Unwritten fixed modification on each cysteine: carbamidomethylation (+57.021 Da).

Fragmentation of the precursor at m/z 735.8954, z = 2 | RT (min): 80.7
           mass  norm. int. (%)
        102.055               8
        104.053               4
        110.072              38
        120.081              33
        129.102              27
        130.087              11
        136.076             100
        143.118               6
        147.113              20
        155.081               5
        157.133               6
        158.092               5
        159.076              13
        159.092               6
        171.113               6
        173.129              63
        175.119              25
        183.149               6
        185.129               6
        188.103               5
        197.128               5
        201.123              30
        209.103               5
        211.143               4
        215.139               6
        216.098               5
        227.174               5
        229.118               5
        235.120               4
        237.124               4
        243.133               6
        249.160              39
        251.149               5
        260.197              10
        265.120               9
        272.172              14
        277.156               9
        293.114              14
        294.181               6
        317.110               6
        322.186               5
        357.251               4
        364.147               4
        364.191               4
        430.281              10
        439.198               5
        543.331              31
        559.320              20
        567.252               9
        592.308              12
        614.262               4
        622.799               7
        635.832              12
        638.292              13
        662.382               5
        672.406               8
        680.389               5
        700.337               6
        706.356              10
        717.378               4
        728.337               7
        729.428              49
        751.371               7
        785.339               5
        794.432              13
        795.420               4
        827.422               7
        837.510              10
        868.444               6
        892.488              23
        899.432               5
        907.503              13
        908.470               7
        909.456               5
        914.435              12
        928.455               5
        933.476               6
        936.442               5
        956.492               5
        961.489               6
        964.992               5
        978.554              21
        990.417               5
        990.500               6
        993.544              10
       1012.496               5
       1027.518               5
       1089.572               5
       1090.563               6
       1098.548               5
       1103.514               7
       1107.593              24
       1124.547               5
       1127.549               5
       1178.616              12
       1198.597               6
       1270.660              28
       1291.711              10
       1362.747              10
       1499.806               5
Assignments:
- imm(Y), 136.076
- a2, 173.129
- imm(H), 110.072
- y4, 543.331
- b2, 201.123
- y10, 1270.660
- y1-H2O, 129.102
- y9, 1107.593
- y8, 978.554
- y1, 147.113
- y6, 794.432
- y10(2+), 635.832
- y1-NH3, 130.087
- y2, 260.197
- imm(E), 102.055
- imm(W), 159.092
- y9-NH3, 1090.563
- b8, 928.455
- y5, 680.389
- b3, 364.191
Possible peptides:
1. TVYEALNHPWLK (0.99)
PTMs: none
Calculated mass: 1469.7667 Da
Precursor error: +6.5 ppm
Share of listed intensity explained: 40%
Source protein: Peripheral plasma membrane protein CASK (CASK, O14936)
Residues: 266-277
Organism: Homo sapiens
Cleavage: one end was not made by the enzyme
Order not shown by the fragments: T1-V2, A5-L6, P9-W10

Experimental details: Sample: Homo sapiens. Experimental condition: material: cells; extract: anti-Flag immunoprecipitation. The digest was prepared with trypsin. Recorded with HCD fragmentation (instrument: Q Exactive HF).